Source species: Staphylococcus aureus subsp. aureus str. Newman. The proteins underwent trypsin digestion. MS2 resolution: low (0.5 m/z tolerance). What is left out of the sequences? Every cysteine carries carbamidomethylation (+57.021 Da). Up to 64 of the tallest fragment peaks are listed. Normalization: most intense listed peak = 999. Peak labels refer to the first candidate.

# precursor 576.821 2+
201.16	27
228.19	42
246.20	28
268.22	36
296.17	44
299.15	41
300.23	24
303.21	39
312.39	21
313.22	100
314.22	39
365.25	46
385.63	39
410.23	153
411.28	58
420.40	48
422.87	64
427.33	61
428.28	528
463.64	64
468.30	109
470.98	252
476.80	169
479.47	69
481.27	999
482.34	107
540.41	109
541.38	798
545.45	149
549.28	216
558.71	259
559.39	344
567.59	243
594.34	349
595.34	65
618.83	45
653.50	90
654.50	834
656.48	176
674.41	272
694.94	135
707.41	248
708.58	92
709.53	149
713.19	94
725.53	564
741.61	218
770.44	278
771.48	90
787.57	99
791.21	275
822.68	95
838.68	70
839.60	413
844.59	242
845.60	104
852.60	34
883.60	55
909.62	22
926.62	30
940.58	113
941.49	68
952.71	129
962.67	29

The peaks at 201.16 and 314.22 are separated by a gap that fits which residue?
With a residue mass of 113.08, leucine or isoleucine (L/I) matches the gap of 113.06.

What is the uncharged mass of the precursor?
From (m/z − 1.00728) × 2 we get 1151.627 Da.

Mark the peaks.
313.22 -> y3 | 541.38 -> y5 | 654.50 -> y6 | 725.53 -> y7 | 839.60 -> y8 | 420.40 -> y8^2 | 952.71 -> y9 | 476.80 -> y9^2 | 201.16 -> b2 | 314.22 -> b3 | 481.27 -> b5-H2O | 594.34 -> b6-H2O | 909.62 -> b9-H2O | 410.23 -> b4-H2O or y4-H2O | 428.28 -> y4 or b4 | 707.41 -> b7-H2O or y7-H2O

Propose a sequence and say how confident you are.
EALNALLDSAK[Label:13C(6)15N(2)] (high)

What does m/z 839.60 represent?
m/z: 839.60 | Ion: y8 | Description: the last 8 residues (NALLDSAK), charge 1+

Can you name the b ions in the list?
b2 and b3.

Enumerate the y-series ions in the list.
y3, y5, y6, y7, y8 and y9.

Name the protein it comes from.
Lipid II:glycine glycyltransferase (femX, P0C1Q0), residues 84 to 94 (shared; other genes: 2).